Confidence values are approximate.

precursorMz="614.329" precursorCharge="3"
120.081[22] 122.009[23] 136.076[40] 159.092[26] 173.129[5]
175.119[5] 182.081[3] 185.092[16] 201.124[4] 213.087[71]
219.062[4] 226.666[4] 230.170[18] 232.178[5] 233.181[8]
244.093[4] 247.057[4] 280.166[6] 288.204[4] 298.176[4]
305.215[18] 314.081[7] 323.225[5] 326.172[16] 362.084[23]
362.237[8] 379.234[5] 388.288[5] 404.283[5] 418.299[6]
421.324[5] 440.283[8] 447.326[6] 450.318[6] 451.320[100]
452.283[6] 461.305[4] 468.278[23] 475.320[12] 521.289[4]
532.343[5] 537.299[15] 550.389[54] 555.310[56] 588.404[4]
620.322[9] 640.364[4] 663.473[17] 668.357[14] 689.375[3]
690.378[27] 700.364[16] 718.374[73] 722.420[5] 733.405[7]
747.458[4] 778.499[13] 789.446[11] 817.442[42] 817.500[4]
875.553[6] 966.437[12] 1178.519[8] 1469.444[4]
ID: [TMTpro]-YSYVC[Methylthio]PDLVK[TMTpro]
Assignment confidence: 0.99
Modified residues: a TMTpro tag on the N-terminus, methylthio (MMTS) blocking on C5 and a TMTpro tag on K10 | Chemical formula: C72[13C]14H135N13[15N]4O22S2 | Explained intensity: 70% | Bonds covered: 9 of 9 | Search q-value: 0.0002 | Species: Homo sapiens | Precursor neutral mass: 1839.965 Da | Residues the ladder does not order: none
Fragment matches: y1 = 451.320, y2 = 550.389, y3 = 663.473, y4 = 778.499, y5 = 875.553, b1 = 468.278, b2 = 555.310, b3 = 718.374, b4 = 817.442, b5 = 966.437, b7 = 1178.519, b2-H2O = 537.299, b3-H2O = 700.364, a1 = 440.283, a3 = 690.378, a4 = 789.446, internal-PD-CO = 185.092, internal-PD = 213.087, internal-C[Methylthio]P-CO = 219.062, internal-C[Methylthio]P = 247.057, internal-PDL = 326.172, internal-C[Methylthio]PD = 362.084, imm. Y = 136.076, intact tag = 305.215

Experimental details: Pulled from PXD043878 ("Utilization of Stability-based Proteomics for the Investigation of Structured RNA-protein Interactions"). The biological material was derived from Homo sapiens. Sample conditions: strain: LNCaP; material: nuclear lysate. The protease used was trypsin. Setup: Orbitrap Exploris 480, HCD.